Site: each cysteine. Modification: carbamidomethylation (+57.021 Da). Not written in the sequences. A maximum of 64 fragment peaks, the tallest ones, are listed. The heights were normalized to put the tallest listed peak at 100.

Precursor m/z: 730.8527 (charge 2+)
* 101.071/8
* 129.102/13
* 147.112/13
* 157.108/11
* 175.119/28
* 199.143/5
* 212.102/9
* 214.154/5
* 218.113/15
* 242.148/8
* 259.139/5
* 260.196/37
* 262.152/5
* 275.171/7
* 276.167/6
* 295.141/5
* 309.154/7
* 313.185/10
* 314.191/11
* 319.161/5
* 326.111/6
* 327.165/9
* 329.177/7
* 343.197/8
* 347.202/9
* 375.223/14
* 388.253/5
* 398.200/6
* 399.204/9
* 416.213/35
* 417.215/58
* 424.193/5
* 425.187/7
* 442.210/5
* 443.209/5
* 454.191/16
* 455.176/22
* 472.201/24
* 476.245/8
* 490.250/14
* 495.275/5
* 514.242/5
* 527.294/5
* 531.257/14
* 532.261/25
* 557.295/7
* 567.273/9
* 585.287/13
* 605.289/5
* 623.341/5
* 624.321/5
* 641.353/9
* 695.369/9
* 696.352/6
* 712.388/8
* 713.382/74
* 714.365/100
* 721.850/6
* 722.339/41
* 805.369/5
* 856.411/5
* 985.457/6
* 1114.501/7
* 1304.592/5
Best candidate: RQLEEAEEEATR (99%)
Elemental formula: C58H97N19O25
Calculated monoisotopic mass: 1459.6903 Da
Intensity explained: 19%
Backbone bonds with an ion: 8 of 11
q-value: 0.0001
Protein match: Myosin-10 (MYH10, P35580)
Species: Homo sapiens
Measured neutral mass: 1459.691 Da
Residues whose order the peaks leave open: Q2-E4, A6-E7
Labelled peaks: 175.119 (y1) | 276.167 (y2) | 347.202 (y3) | 476.245 (y4) | 605.289 (y5) | 805.369 (y7) | 1304.592 (y11) | 527.294 (b4) | 856.411 (b7) | 985.457 (b8) | 1114.501 (b9) | 157.108 (y1-H2O) | 259.139 (y2-NH3) | 721.850 (prec-H2O^2) | 722.339 (prec-NH3^2) | 101.071 (imm(Q))

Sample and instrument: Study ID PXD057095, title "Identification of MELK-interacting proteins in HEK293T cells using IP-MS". The biological material was derived from Homo sapiens. The study looks for actin-binding proteins that interact with the kinase MELK, which supports coronavirus infection by stabilising the actin cytoskeleton. HEK293T cells were transfected with FLAG-tagged MELK or an empty vector, and anti-FLAG co-immunoprecipitates were identified by mass spectrometry. Recorded for this sample: strain: HEK293T; material: cell lysate; extract: anti-FLAG immunoprecipitate, 3×FLAG peptide eluate; time: 48 h after transfection. Digestion protease: trypsin. The spectra come from Q Exactive HF, and fragmentation was by HCD.